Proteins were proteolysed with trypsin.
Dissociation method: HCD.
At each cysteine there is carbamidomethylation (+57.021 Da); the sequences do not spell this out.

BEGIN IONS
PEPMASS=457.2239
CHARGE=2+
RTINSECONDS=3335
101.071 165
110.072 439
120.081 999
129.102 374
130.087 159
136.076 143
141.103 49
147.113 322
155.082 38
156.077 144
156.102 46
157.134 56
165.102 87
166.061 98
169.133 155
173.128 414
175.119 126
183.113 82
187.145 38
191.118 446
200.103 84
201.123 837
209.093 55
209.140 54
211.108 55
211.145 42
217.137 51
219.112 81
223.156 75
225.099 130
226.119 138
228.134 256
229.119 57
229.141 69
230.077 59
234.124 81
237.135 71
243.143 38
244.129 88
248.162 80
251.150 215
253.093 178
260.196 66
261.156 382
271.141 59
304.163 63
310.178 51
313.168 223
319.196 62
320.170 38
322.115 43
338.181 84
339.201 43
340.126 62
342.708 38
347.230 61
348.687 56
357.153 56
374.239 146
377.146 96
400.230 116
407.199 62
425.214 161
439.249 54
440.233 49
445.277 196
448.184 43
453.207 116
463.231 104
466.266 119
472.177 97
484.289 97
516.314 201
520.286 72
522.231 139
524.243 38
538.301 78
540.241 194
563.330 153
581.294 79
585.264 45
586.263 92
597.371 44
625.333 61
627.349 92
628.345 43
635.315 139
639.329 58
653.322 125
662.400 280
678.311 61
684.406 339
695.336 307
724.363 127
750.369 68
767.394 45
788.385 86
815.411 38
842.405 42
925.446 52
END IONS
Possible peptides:
* AFNDFATK [98%]
Modified residues: none
Calculated mass: 912.4341 Da
Error: -1.0 ppm
Bond coverage: 7 of 7
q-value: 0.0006
Measured neutral mass: 912.433 Da
Residues the ladder does not order: none
Peak assignments: 120.081 -> F immonium; 129.102 -> y1-H2O+; 130.087 -> y1-NH3+; 147.113 -> y1+; 191.118 -> a2+; 219.112 -> b2+; 248.162 -> y2+; 319.196 -> y3+; 377.146 -> FND internal; 448.184 -> b4+; 466.266 -> y4+; 581.294 -> y5+; 678.311 -> y6-NH3+; 695.336 -> y6+; 842.405 -> y7+